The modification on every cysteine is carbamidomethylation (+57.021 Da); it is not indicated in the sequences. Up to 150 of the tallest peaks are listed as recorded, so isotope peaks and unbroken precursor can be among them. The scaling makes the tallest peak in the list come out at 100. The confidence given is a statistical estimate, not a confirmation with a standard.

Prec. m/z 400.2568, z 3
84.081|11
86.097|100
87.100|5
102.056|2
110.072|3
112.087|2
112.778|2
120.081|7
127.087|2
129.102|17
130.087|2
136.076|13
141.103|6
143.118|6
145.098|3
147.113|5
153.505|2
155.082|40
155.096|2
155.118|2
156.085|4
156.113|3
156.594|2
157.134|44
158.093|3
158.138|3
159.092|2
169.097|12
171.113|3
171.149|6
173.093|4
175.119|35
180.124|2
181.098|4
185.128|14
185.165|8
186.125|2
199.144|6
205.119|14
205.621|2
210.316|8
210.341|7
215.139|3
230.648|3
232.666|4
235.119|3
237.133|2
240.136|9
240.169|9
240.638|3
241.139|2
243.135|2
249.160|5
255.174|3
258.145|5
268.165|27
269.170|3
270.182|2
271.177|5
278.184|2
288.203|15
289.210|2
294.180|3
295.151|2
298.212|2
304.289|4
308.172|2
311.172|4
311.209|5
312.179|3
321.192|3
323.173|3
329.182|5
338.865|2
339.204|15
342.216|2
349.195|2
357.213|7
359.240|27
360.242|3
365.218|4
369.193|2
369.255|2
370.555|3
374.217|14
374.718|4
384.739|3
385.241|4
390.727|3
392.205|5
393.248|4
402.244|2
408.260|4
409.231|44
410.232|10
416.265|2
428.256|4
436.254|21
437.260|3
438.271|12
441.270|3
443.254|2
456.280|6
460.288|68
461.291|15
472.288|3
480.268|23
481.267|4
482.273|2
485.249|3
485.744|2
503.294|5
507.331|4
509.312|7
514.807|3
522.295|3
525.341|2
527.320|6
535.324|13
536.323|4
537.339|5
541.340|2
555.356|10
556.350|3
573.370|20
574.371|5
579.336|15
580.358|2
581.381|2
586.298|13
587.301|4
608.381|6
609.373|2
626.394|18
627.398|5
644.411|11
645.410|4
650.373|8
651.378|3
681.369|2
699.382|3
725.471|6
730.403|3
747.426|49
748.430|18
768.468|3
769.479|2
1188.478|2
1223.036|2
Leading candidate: EKVVVALTAIR [almost certain]
Chemical formula: C54H99N15O15
Calculated monoisotopic mass: 1197.7445 Da
Mass error: +3.4 ppm
Intensity explained: 38%
Organism: Toxoplasma gondii
Residues the ladder does not order: E1-K2
Identified fragments:
  84.08 imm(K-NH3)
  86.10 imm(L/I)
  87.10 imm(L/I) 13C
  102.06 a1
  112.09 imm(R-NH3)
  158.09 y1-NH3
  175.12 y1
  180.12 y3++
  230.65 y4++
  240.14 b2-H2O
  241.14 b2-H2O 13C
  258.15 b2
  270.18 VVA internal
  271.18 y2-NH3
  288.20 y2
  289.21 y2 13C
  298.21 VVV internal
  339.20 b3-H2O
  342.22 y3-NH3
  357.21 b3
  359.24 y3
  360.24 y3 13C
  438.27 b4-H2O
  456.28 b4
  460.29 y4
  461.29 y4 13C
  537.34 b5-H2O
  555.36 b5
  556.35 y5-NH3
  573.37 y5
  574.37 y5 13C
  608.38 b6-H2O
  626.39 b6
  627.40 b6 13C
  644.41 y6
  645.41 y6 13C
  725.47 y7-H2O
Probable second peptide in the scan: ALPGIPAVAPHR (3+), giving b2 185.13, y2 312.18, y3 409.23, y4 480.27, y5 579.34, y6 650.37, y7 747.43

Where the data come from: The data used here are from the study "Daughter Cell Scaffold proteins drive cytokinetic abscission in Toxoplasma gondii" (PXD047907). The origin of the sample is Toxoplasma gondii GT1. The study characterises Daughter Cell Scaffold proteins (DCS1, DCS2, PP2A-B2/DCS3) needed for cytokinetic abscission in Toxoplasma gondii tachyzoites. HA-tagged auxin-degradable strains and the parental Tir1 strain were used in anti-HA co-immunoprecipitations, with input and bound fractions analysed by mass spectrometry to find interacting partners. The sample: material: tachyzoites. Digestion: trypsin. The mass spectrometer was Q Exactive.